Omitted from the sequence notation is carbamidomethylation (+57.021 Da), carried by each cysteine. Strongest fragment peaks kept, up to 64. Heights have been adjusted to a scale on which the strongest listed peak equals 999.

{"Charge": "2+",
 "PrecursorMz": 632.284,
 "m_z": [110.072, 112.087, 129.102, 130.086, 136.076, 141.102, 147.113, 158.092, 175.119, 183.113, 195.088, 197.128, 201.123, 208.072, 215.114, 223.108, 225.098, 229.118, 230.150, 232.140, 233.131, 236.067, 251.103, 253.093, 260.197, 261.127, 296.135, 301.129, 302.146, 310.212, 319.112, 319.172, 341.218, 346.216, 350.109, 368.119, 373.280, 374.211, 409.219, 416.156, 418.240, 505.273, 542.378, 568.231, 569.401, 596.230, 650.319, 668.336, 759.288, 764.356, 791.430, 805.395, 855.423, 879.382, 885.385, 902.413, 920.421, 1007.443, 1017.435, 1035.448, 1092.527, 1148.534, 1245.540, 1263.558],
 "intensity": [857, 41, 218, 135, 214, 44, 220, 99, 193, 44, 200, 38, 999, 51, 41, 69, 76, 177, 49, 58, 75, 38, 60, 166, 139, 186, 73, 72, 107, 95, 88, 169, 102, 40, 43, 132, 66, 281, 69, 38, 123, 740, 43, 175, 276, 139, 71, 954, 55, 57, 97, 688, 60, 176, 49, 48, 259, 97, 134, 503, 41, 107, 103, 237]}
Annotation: [(175.119, "y1 +R"), (232.140, "y2 +G"), (319.172, "y3 +S"), (418.240, "y4 +V"), (505.273, "y5 +S"), (668.336, "y6 +Y"), (805.395, "y7 +H"), (920.421, "y8 +D"), (1035.448, "y9 +D"), (1148.534, "y10 +I"), (229.118, "b2 +DI"), (596.230, "b5 +DDH"), (759.288, "b6 +Y"), (158.092, "y1-NH3"), (215.114, "y2-NH3"), (302.146, "y3-NH3"), (650.319, "y6-H2O"), (902.413, "y8-H2O"), (1017.435, "y9-H2O"), (201.123, "a2"), (1263.558, "precursor"), (223.108, "YS-CO internal"), (225.098, "DH-CO internal"), (251.103, "YS internal"), (253.093, "DH internal"), (301.129, "HY internal"), (368.119, "DDH internal"), (416.156, "DHY internal"), (110.072, "immonium H"), (112.087, "immonium R-NH3"), (136.076, "immonium Y")]
Interpretation: DIDDHYSVSGR
Confidence: very high
Monoisotopic mass: 1262.5527 Da
Matched intensity: 69%
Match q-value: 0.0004
From protein: Biorientation of chromosomes in cell division protein 1-like 1 isoform X1 (LOC118270284, A0A9R0D6B9)
Position in protein: 605-615
Organism: Spodoptera frugiperda

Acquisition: The study covers Spodoptera frugiperda and Trichoplusia ni. Experimental condition: strain: Sf21; material: cells; extract: tryptic peptides, high pH reversed-phase prefractionated; method: MaxQuant Andromeda peak list, HCD FTMS. The digestion used trypsin. Where isotope peaks gave a fragment's charge, it was converted to its singly charged m/z.